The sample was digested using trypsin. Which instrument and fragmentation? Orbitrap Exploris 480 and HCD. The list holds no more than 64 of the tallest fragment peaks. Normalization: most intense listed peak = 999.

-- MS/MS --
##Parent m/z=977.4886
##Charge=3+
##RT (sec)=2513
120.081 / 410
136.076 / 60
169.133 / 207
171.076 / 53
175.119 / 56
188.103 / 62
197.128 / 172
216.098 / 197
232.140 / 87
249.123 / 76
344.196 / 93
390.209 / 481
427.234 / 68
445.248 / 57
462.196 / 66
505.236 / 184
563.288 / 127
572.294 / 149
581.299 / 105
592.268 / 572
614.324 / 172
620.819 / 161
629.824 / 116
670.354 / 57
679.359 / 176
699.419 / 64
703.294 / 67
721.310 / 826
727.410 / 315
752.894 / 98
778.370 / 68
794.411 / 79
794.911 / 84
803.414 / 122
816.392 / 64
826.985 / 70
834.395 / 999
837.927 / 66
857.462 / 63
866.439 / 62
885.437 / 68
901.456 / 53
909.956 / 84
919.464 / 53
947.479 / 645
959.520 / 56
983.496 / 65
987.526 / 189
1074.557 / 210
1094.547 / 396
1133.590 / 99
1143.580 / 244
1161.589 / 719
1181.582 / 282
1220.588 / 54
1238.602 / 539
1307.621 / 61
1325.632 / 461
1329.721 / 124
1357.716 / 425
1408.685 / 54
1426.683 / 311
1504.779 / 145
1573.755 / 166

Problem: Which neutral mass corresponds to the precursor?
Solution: M = (m/z − 1.00728) × 3 = 2929.444 Da.

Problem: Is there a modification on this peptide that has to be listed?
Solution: No, none to report.

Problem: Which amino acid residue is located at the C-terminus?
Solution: Arginine, R.

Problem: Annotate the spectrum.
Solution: y1 +R (175.119); y2 +G (232.140); y4 +GT (390.209); y5 +D (505.236); y6 +S (592.268); y7 +E (721.310); y8 +L (834.395); y9 +L (947.479); y10 +F (1094.547); y11 +S (1181.582); y12 +G (1238.602); y13 +S (1325.632); y14 +T (1426.683); y15 +F (1573.755); y17^2 +PV (885.437); b2 +NT (216.098); b5 +EIR (614.324); b6 +L (727.410); b8 +PY (987.526); b9 +S (1074.557); b10 +S (1161.589); b10^2 (581.299); b11^2 +P (629.824); b12 +V (1357.716); b12^2 (679.359); b13 +F (1504.779); b13^2 (752.894); b14^2 +T (803.414); y7-18 (703.294); y8-18 (816.392); y12-18 (1220.588); y13-18 (1307.621); y15-18^2 (778.370); b10-18 (1143.580); b10-18^2 (572.294); b11-18^2 (620.819); b12-18^2 (670.354); b14-18^2 (794.411); b14-17^2 (794.911); b15-18^2 (837.927); b16-18^2 (866.439); b17-18^2 (909.956); b18-18^2 (983.496); a2 (188.103); a6 (699.419); a10 (1133.590); a12 (1329.721); int PV-28 (169.133); int PV (197.128); int FT (249.123); int PVF (344.196); imm. F (120.081); imm. Y (136.076)

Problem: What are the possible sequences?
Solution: NTEIRLPYSSPVFTSGSFLLESDGTGR (prob. 0.99)

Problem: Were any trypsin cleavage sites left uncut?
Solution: The enzyme failed to cut after R5, giving a count of 1.